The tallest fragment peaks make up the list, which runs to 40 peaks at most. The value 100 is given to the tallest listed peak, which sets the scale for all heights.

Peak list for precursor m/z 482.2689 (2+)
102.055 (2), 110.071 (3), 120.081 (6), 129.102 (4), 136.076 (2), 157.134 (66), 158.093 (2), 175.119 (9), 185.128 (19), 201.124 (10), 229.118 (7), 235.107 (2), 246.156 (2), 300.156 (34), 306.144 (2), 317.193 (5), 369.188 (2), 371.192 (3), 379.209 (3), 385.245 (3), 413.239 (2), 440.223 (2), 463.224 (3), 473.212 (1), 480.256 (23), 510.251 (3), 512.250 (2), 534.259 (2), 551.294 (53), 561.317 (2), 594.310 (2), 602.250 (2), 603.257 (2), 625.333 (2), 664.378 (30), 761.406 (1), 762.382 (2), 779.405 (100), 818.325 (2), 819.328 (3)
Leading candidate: AIDIAYAAR
How sure: 99%
Other possibilities: none
Formula: C43H70N12O13
Precursor mass error: +4.9 ppm
Share of listed intensity explained: 88%
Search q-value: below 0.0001
Protein: 4-hydroxy-3-methylbut-2-enyl diphosphate reductase (ispH, B2UM22)
Protein positions: 67-75
Precursor neutral mass: 962.523 Da
Assignments: 136.08 -> imm. Y, 157.13 -> a2, 158.09 -> y1-NH3, 175.12 -> y1, 185.13 -> b2, 201.12 -> ID-CO internal, 229.12 -> ID internal, 235.11 -> AY internal, 246.16 -> y2, 300.16 -> b3, 306.14 -> AYA internal, 317.19 -> y3, 385.25 -> a4, 413.24 -> b4, 480.26 -> y4, 551.29 -> y5, 664.38 -> y6, 762.38 -> y7-NH3, 779.41 -> y7
Likely also present: RGDSGETDLMFGR (3+), giving 379.21 -> y3, 473.21 -> b5, 510.25 -> y4, 602.25 -> b6, 818.33 -> b8

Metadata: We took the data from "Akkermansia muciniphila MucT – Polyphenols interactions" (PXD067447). The sample originates from Akkermansia muciniphila ATCC BAA-835. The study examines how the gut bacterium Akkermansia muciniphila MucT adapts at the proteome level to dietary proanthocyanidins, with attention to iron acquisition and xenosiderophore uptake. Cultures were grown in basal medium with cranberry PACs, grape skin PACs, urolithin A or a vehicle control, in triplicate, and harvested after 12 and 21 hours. Conditions of this sample: strain: MucT (ATCC BAA-835); material: cells; medium: basal medium; treatment: vehicle control; time: 21 h. Peptides were produced with trypsin as the protease. Which instrument and fragmentation? Orbitrap Exploris 480 and HCD.